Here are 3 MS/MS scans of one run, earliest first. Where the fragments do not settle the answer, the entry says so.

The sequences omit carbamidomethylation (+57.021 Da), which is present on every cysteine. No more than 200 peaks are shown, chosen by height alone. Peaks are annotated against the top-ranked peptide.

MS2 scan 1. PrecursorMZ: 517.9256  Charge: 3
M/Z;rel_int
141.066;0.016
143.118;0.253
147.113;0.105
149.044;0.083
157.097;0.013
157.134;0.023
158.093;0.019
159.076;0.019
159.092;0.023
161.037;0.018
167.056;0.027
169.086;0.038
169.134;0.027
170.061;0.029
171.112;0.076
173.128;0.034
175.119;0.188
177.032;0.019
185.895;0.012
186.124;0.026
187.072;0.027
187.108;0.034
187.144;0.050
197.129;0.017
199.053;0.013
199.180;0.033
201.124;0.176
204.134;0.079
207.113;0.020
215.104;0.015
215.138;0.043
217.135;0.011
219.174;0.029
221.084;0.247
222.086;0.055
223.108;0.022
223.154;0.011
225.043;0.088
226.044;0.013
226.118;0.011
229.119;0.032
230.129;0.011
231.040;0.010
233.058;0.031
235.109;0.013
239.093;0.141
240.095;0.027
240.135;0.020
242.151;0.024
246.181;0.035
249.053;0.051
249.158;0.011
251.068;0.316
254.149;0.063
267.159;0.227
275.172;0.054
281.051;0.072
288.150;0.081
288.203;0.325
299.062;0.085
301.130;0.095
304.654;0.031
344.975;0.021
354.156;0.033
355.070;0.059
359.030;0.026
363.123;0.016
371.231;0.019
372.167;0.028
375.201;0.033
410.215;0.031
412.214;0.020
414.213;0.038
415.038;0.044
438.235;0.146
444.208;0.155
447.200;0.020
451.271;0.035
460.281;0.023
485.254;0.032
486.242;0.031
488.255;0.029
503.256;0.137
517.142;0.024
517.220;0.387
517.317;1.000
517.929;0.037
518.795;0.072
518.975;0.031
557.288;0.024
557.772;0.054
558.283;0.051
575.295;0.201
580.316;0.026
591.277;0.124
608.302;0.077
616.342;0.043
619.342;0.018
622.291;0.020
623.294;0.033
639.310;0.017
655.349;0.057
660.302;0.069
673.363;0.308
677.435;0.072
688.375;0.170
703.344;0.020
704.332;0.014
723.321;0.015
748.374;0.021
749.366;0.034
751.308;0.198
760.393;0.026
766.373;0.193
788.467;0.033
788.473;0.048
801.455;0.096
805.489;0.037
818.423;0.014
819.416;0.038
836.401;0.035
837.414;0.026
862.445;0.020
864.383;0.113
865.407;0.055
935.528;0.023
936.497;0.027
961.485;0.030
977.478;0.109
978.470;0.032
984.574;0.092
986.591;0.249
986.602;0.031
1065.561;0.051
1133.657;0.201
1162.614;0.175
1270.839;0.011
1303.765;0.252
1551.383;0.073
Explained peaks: -
Putative peptide: unidentified

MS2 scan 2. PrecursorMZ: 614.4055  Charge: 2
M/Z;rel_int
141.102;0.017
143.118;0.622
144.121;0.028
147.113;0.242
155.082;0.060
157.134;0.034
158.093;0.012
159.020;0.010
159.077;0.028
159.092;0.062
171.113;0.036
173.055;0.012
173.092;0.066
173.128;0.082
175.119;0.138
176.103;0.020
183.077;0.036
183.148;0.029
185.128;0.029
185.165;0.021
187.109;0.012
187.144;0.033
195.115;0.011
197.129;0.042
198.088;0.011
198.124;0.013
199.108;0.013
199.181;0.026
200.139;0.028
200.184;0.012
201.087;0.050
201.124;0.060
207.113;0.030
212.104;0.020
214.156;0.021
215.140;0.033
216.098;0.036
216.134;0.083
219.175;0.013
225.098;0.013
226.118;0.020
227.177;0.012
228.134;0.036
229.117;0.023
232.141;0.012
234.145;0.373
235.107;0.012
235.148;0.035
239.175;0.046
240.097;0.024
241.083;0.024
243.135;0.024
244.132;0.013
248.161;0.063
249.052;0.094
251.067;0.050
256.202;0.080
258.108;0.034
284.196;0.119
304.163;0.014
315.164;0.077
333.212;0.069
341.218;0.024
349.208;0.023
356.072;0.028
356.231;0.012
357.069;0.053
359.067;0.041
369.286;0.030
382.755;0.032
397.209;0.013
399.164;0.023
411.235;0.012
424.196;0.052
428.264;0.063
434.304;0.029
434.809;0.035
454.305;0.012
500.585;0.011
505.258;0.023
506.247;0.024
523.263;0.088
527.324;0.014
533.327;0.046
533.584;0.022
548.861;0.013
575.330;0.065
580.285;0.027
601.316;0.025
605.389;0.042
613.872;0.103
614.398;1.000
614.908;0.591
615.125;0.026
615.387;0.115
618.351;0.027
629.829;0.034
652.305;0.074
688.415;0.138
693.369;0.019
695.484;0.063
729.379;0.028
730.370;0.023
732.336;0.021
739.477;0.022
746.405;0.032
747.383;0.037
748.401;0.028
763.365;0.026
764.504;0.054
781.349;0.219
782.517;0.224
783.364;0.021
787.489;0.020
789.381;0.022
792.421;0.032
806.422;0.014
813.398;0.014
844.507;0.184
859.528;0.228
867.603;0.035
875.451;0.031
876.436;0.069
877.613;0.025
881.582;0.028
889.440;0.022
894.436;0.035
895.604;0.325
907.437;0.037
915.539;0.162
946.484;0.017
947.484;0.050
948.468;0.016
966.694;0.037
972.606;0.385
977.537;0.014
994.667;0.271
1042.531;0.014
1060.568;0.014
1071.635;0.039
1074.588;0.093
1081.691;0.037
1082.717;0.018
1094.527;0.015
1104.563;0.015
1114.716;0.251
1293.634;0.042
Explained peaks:
- y1 +K, 147.113
- y2 +S, 234.145
- y3 +V, 333.212
- y5 +SL, 533.327
- y10, 1114.716
- b2 +IK(+42.01), 284.196
- b4 +LG, 454.305
- b6 +LK, 695.484
- b7 +S, 782.517
- b8 +L, 895.604
- b9 +V, 994.667
- b10 +S, 1081.691
- y2-H2O, 216.134
- y10-H2O(2+), 548.861
- b7-H2O, 764.504
- b7-H2O(2+), 382.755
- a2, 256.202
- a3, 369.286
- a8, 867.603
- precursor-H2O(2+), 605.389
- internal K(+42.01)LG, 341.218
- imm. K(ac), 143.118
- imm. K(ac)+i, 144.121
- y2+i, 235.148
Putative peptide: IK(+42.01)LGLKSLVSK
Est. probability: 0.35
Alternatives: IK(+42.01)LGIKSLVSK 0.35; IKLGLK(+42.01)SLVSK 0.10; (+42.01)-IKLGLKSLVSK 0.05

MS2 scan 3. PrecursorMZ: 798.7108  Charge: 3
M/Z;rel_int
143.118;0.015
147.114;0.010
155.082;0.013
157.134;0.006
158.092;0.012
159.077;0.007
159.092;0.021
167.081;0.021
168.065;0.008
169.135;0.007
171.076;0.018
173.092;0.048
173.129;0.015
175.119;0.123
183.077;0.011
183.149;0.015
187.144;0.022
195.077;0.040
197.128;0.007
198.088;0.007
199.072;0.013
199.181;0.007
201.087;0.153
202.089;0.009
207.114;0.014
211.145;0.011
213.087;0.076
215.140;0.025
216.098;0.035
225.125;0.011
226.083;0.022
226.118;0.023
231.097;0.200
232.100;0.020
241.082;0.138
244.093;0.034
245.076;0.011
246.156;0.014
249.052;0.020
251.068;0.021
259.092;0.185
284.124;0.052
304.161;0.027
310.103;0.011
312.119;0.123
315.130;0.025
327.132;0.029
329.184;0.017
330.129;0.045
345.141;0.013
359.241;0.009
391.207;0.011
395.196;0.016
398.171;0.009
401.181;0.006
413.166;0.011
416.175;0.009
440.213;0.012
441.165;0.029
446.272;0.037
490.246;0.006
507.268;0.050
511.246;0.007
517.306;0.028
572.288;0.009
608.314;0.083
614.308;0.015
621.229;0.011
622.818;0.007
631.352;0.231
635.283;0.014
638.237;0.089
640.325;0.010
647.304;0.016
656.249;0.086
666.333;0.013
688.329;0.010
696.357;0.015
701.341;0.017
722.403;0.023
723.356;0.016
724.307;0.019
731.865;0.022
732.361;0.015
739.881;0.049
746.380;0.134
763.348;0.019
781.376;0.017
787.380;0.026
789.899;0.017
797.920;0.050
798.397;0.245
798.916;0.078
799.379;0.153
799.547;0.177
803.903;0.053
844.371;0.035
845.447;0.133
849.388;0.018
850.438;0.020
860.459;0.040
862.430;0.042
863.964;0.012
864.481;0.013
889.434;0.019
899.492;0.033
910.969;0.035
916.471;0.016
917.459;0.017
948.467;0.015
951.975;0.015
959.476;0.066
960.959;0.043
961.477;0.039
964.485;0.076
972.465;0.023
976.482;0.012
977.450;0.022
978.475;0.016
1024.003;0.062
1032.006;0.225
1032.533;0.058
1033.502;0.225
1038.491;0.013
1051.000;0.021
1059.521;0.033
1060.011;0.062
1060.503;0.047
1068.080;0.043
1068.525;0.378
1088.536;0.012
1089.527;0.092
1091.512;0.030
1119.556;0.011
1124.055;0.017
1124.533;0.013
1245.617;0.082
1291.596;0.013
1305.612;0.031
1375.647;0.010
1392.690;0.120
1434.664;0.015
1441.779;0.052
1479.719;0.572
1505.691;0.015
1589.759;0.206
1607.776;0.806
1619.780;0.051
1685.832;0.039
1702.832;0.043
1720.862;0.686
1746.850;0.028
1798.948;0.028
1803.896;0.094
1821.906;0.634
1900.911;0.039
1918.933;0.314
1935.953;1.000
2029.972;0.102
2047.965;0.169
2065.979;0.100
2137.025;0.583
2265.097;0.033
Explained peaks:
- y1 +R, 175.119
- y2 +A, 246.156
- y3 +L, 359.241
- y4 +S, 446.272
- y5 +A, 517.306
- y6 +N, 631.352
- y7 +D, 746.380
- y8 +V, 845.447
- y10 +Q(+0.98)D, 1089.527
- y11 +R, 1245.617
- y12 +F, 1392.690
- y13 +S, 1479.719
- y14 +Q, 1607.776
- y15 +L, 1720.862
- y16 +T, 1821.906
- y17 +N, 1935.953
- y19(2+) +AE, 1068.525
- b2 +EE, 259.092
- b3 +A, 330.129
- b11, 1305.612
- y1-NH3, 158.092
- y11-H2O(2+), 614.308
- y12-NH3(2+), 688.329
- y14-H2O, 1589.759
- y16-H2O, 1803.896
- y17-NH3, 1918.933
- y17-H2O(2+), 959.476
- y18-NH3, 2047.965
- y18-H2O(2+), 1024.003
- y19-H2O(2+), 1059.521
- y19-NH3(2+), 1060.011
- y20-NH3(2+), 1124.533
- b2-H2O, 241.082
- b3-H2O, 312.119
- b4-H2O, 441.165
- b6-H2O, 656.249
- a2, 231.097
- internal AS, 159.077
- internal EA-CO, 173.092
- internal EA-H2O, 183.077
- internal TL-CO, 187.144
- internal TL-H2O, 197.128
- internal NT-H2O, 198.088
- internal EA, 201.087
- internal TL, 215.140
- internal NT, 216.098
- internal EN-H2O, 226.083
- internal EN, 244.093
- internal Q(+0.98)D, 245.076
- internal AEN, 315.130
- internal ENT-H2O, 327.132
- internal NTL, 329.184
- internal ENT, 345.141
- internal SFR, 391.207
- internal RQ(+0.98)D, 401.181
- internal AENT, 416.175
- internal EA+i, 202.089
- a2+i, 232.100
Putative peptide: EEAENTLQSFRQ(+0.98)DVDNASLAR
Est. probability: 0.85
Alternatives: EEAEN(+0.98)TLQSFRQDVDNASLAR 0.15

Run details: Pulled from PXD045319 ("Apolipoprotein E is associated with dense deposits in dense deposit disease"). Sample: Homo sapiens. The sample: material: laser-microdissected glomeruli (FFPE kidney biopsy); clinical group: C3 glomerulonephritis. Digestion enzyme: trypsin.